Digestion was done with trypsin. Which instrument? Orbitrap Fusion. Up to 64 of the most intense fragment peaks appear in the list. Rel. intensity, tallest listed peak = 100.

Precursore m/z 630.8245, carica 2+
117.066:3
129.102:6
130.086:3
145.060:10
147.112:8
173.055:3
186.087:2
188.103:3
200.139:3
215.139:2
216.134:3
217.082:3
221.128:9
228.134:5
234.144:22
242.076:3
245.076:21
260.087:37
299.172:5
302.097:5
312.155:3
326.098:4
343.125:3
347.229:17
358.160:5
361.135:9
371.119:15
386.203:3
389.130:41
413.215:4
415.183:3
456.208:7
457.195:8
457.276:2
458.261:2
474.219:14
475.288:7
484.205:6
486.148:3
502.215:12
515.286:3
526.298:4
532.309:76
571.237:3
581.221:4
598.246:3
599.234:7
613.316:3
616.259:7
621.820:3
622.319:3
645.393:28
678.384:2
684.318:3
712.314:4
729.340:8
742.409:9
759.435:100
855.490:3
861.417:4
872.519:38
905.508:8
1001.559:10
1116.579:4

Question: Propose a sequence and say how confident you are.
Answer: SGDEINIGQLSK - firm, 99%

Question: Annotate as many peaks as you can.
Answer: y1 +K 147.11 | y2 +S 234.14 | y3 +L 347.23 | y4 +Q 475.29 | y5 +G 532.31 | y6 +I 645.39 | y7 +N 759.44 | y8 +I 872.52 | y9 +E 1001.56 | y10 +D 1116.58 | b2 +SG 145.06 | b3 +D 260.09 | b4 +E 389.13 | b5 +I 502.22 | b6 +N 616.26 | b7 +I 729.34 | y1-H2O 129.10 | y1-NH3 130.09 | y2-H2O 216.13 | y4-H2O 457.28 | y4-NH3 458.26 | y5-NH3 515.29 | y7-NH3 742.41 | y8-NH3 855.49 | b3-H2O 242.08 | b4-H2O 371.12 | b5-H2O 484.21 | b6-H2O 598.25 | b6-NH3 599.23 | b7-NH3 712.31 | a2 117.07 | a4 361.14 | a5 474.22 | precursor-H2O^2+ 621.82 | internal GD 173.06 | internal GQ 186.09 | internal IN-CO 200.14 | internal DE-CO 217.08 | internal IN 228.13 | internal DE 245.08 | internal IGQ 299.17 | internal GDE 302.10 | internal DEI 358.16 | internal GQLS 386.20 | internal NIGQ 413.22 | internal GDEI 415.18 | precursor-H2O^2+ isotope 622.32

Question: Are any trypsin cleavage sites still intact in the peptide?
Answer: The peptide contains none.

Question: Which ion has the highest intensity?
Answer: For m/z 759.435, the assignment is y7: the last 7 residues (NIGQLSK), charge 1+.